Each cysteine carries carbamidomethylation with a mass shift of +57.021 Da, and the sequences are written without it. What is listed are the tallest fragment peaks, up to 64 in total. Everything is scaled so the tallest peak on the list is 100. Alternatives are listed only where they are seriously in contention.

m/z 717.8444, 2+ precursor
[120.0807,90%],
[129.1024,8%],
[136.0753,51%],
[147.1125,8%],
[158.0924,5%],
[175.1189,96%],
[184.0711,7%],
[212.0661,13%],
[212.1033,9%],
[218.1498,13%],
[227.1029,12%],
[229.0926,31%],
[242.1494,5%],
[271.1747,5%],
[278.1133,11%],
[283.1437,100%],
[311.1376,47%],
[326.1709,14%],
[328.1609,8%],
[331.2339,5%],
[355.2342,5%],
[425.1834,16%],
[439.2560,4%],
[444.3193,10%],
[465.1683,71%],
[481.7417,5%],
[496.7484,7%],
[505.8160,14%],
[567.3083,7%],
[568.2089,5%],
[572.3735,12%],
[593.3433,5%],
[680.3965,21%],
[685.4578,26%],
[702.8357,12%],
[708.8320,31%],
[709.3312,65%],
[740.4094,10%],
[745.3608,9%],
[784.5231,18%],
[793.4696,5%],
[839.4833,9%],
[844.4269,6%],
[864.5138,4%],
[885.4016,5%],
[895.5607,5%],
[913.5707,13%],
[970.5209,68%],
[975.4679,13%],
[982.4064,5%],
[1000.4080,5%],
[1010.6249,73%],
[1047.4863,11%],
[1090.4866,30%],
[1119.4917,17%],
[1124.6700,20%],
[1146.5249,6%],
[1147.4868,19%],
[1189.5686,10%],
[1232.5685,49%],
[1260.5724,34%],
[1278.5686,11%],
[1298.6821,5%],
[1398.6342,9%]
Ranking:
* NNVDMVFASFIR with a sodium ion in place of a proton (+21.982 Da); the site is not settled: 90%
Source protein: Pyruvate kinase (SMACR_04927, A0A8S8ZME6)
Protein positions: 218-229
Taxon: Sordaria macrospora
Neutral mass: 1433.674 Da
Annotated peaks:
120.0807 imm. F
158.0924 y1-NH3
175.1189 y1
212.0661 b2-NH3
229.0926 b2
271.1747 y2-NH3
311.1376 b3-NH3
328.1609 b3
465.1683 b4
593.3433 y5
708.8320 precursor-H2O++
709.3312 precursor-NH3++
740.4094 y6
839.4833 y7
970.5209 y8
982.4064 b9-H2O
1000.4080 b9
1090.4866 y9-NH3
1119.4917 a10
1147.4868 b10
1189.5686 y10-NH3
1232.5685 a11
1260.5724 b11

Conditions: This one is from Sordaria macrospora. Experimental condition: strain: R19027 (wild type); genotype: wild type; genome: PRJNA391581; material: mycelium; time: 7 days; medium: BMM liquid medium; method: trypsin digestion, pH 8. The proteins underwent trypsin digestion.